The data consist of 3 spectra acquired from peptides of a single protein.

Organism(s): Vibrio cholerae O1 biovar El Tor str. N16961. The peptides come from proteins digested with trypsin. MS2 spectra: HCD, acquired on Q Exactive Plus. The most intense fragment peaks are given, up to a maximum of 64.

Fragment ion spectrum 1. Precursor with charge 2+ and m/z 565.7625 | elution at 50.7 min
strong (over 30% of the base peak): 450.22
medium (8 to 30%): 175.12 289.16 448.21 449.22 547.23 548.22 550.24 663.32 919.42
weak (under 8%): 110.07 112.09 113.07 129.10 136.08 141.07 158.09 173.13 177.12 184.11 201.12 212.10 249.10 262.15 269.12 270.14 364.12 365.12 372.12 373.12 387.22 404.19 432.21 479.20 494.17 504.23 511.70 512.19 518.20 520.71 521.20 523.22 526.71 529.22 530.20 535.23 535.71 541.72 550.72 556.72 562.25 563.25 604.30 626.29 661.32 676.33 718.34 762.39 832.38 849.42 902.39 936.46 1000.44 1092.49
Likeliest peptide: [Delta:H(2)C(2)]-NASNNSLDNR (prob. 90%)
Fragment annotation:
m/z 175.12: y1
m/z 919.42: y8
m/z 289.16: y2
m/z 184.11: a2
m/z 832.38: y7
m/z 158.09: y1-NH3
m/z 212.10: b2
m/z 113.07: a1
m/z 604.30: y5
m/z 404.19: y3
m/z 718.34: y6
m/z 112.09: imm. R-NH3
m/z 141.07: b1
m/z 902.39: y8-NH3

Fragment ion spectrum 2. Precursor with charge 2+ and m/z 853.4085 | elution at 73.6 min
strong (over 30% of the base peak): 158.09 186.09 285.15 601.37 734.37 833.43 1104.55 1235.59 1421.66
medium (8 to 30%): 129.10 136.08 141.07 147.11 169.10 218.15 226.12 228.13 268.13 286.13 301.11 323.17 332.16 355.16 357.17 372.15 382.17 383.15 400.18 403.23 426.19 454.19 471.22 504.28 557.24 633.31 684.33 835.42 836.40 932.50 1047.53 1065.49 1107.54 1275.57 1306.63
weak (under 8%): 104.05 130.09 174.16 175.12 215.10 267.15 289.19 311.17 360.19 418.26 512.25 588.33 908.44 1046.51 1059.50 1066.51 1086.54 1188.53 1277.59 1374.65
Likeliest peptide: NAVDAMGN[Deamidated]VVTETNAAK (prob. 99%)
Fragment annotation:
m/z 1104.55: y11
m/z 186.09: b2
m/z 285.15: b3
m/z 833.43: y8
m/z 1421.66: y14
m/z 1235.59: y12
m/z 734.37: y7
m/z 158.09: a2
m/z 1047.53: y10
m/z 504.28: y5
m/z 932.50: y9
m/z 129.10: y1-H2O
m/z 471.22: b5
m/z 1306.63: y13
m/z 400.18: b4
m/z 403.23: y4
m/z 268.13: b3-NH3
m/z 633.31: y6
m/z 147.11: y1
m/z 383.15: b4-NH3
m/z 357.17: int AVDA
m/z 382.17: b4-H2O
m/z 454.19: b5-NH3
m/z 218.15: y2
m/z 215.10: int VD
m/z 267.15: b3-H2O
m/z 104.05: imm. M
m/z 289.19: y3
m/z 1086.54: y11-H2O
m/z 130.09: y1-NH3

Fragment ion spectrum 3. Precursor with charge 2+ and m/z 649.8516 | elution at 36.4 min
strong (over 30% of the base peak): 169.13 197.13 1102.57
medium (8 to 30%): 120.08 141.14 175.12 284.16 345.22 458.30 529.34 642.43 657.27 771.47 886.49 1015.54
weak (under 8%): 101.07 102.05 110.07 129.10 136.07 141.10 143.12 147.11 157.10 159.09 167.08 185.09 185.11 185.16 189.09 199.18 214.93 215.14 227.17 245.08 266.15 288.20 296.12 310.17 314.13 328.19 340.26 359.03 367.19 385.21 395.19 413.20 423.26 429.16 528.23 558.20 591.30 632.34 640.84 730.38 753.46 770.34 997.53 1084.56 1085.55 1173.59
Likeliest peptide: [Delta:H(2)C(2)]-VASEDELAIGLR (prob. 85%)
Fragment annotation:
m/z 1102.57: y10
m/z 169.13: a2
m/z 197.13: b2
m/z 886.49: y8
m/z 529.34: y5
m/z 771.47: y7
m/z 1015.54: y9
m/z 642.43: y6
m/z 345.22: y3
m/z 458.30: y4
m/z 284.16: b3
m/z 175.12: y1
m/z 657.27: b6
m/z 528.23: b5
m/z 266.15: b3-H2O
m/z 1084.56: y10-H2O
m/z 1173.59: y11
m/z 997.53: y9-H2O
m/z 102.05: imm. E
m/z 1085.55: y10-NH3
m/z 395.19: b4-H2O
m/z 413.20: b4
m/z 328.19: y3-NH3
m/z 640.84: p-H2O^2
m/z 753.46: y7-H2O
m/z 385.21: a4
m/z 245.08: int ED
m/z 288.20: y2

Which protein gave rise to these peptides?
Outer membrane protein U (ompU, P0C6Q6).

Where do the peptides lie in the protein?
NASNNSLDNR (98-107), NAVDAMGNVVTETNAAK (181-197), VASEDELAIGLR (327-338).

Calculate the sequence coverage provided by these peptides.
The coverage comes to 39 of 341 residues, or 11%.